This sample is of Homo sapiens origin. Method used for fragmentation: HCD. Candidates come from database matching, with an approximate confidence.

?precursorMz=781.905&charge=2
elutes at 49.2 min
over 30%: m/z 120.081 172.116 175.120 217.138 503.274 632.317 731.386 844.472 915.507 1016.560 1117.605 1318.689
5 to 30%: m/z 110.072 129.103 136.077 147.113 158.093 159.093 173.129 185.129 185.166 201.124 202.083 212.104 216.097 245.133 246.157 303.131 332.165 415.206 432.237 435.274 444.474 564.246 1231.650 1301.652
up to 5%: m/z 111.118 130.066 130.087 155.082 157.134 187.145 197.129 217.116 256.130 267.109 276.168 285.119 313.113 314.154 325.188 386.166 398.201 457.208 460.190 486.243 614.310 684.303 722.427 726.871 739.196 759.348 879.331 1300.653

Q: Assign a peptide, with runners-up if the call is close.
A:
1. MLSNTTAIVEAWAR (prob. 99%)

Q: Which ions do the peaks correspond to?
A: {"217.138": "a2", "731.386": "y6", "915.507": "y8", "1016.560": "y9", "844.472": "y7", "632.317": "y5", "503.274": "y4", "1318.689": "y12", "175.120": "y1", "1117.605": "y10", "245.133": "b2", "1231.650": "y11", "1301.652": "y12-NH3", "201.124": "internal LS", "185.129": "internal AI", "159.093": "imm(W)", "303.131": "internal SNT", "432.237": "y3", "202.083": "internal SN", "246.157": "y2", "216.097": "internal NT", "332.165": "b3", "415.206": "y3-NH3", "173.129": "internal LS-CO", "158.093": "y1-NH3", "486.243": "y4-NH3", "285.119": "internal SNT-H2O", "157.134": "internal AI-CO", "614.310": "y5-H2O", "314.154": "b3-H2O"}

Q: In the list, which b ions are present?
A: b2 and b3.

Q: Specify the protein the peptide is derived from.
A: Tubulin alpha chain-like 3 (TUBAL3, A6NHL2), residues 384 to 397.

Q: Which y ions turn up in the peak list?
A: y1, y2, y3, y4, y5, y6, y7, y8, y9, y10, y11 and y12.

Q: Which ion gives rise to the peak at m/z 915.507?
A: The signal at m/z 915.507 corresponds to y8, namely the last 8 residues (AIVEAWAR), charge 1+.